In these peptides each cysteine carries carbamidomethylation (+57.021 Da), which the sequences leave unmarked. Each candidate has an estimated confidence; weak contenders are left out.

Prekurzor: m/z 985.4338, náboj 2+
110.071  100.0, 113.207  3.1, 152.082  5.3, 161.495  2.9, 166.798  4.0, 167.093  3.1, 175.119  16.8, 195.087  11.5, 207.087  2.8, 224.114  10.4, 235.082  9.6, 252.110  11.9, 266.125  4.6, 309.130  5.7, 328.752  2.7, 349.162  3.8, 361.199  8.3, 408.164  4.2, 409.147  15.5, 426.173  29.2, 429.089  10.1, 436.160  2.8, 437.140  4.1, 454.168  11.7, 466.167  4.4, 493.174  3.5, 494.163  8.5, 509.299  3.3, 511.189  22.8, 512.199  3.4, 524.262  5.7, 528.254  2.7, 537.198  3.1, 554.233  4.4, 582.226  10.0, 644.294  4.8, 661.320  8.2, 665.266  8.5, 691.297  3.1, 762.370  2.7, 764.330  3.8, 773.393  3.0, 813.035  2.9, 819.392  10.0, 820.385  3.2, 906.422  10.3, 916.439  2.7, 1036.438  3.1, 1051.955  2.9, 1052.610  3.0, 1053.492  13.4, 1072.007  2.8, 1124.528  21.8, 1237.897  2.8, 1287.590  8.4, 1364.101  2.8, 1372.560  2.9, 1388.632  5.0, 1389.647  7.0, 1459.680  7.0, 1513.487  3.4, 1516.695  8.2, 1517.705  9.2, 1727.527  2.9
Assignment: SDNHGATYAFSGTHYWR
Estimated confidence: very strong
Chemical formula: C88H116N26O27
Monoisotopic mass: 1968.8503 Da
Precursor error: +1.4 ppm
Share of listed intensity explained: 76%
Bonds covered: 13 of 16
Neutral mass: 1968.853 Da
Residues the ladder does not order: S1-H4
Labelled peaks:
110.071  100.0 <Imm-H>, 113.207  3.1 <unassigned>, 152.082  5.3 <unassigned>, 161.495  2.9 <unassigned>, 166.798  4.0 <unassigned>, 167.093  3.1 <int HG-CO>, 175.119  16.8 <y1>, 195.087  11.5 <int HG>, 207.087  2.8 <unassigned>, 224.114  10.4 <int NH-CO>, 235.082  9.6 <unassigned>, 252.110  11.9 <int NH>, 266.125  4.6 <int HGA>, 309.130  5.7 <int NHG>, 328.752  2.7 <unassigned>, 349.162  3.8 <unassigned>, 361.199  8.3 <y2>, 408.164  4.2 <unassigned>, 409.147  15.5 <unassigned>, 426.173  29.2 <a4>, 429.089  10.1 <unassigned>, 436.160  2.8 <b4-H2O>, 437.140  4.1 <b4-NH3>, 454.168  11.7 <b4>, 466.167  4.4 <unassigned>, 493.174  3.5 <b5-H2O>, 494.163  8.5 <b5-NH3>, 509.299  3.3 <unassigned>, 511.189  22.8 <b5>, 512.199  3.4 <unassigned>, 524.262  5.7 <y3>, 528.254  2.7 <unassigned>, 537.198  3.1 <unassigned>, 554.233  4.4 <a6>, 582.226  10.0 <b6>, 644.294  4.8 <y10++>, 661.320  8.2 <y4>, 665.266  8.5 <b7-H2O>, 691.297  3.1 <unassigned>, 762.370  2.7 <y5>, 764.330  3.8 <unassigned>, 773.393  3.0 <unassigned>, 813.035  2.9 <unassigned>, 819.392  10.0 <y6>, 820.385  3.2 <unassigned>, 906.422  10.3 <y7>, 916.439  2.7 <unassigned>, 1036.438  3.1 <unassigned>, 1051.955  2.9 <unassigned>, 1052.610  3.0 <unassigned>, 1053.492  13.4 <y8>, 1072.007  2.8 <unassigned>, 1124.528  21.8 <y9>, 1237.897  2.8 <unassigned>, 1287.590  8.4 <y10>, 1364.101  2.8 <unassigned>, 1372.560  2.9 <unassigned>, 1388.632  5.0 <y11>, 1389.647  7.0 <y11 isotope>, 1459.680  7.0 <y12>, 1513.487  3.4 <unassigned>, 1516.695  8.2 <y13>, 1517.705  9.2 <y13 isotope>, 1727.527  2.9 <unassigned>

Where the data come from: Sample: Homo sapiens. Experimental condition: clinical group: histologically normal; time: adult; material: monocytes; extract: SDS-PAGE gel protein fractionation; method: gel fractionation, LTQ Orbitrap Velos; fraction: 24. The data were collected using HCD fragmentation.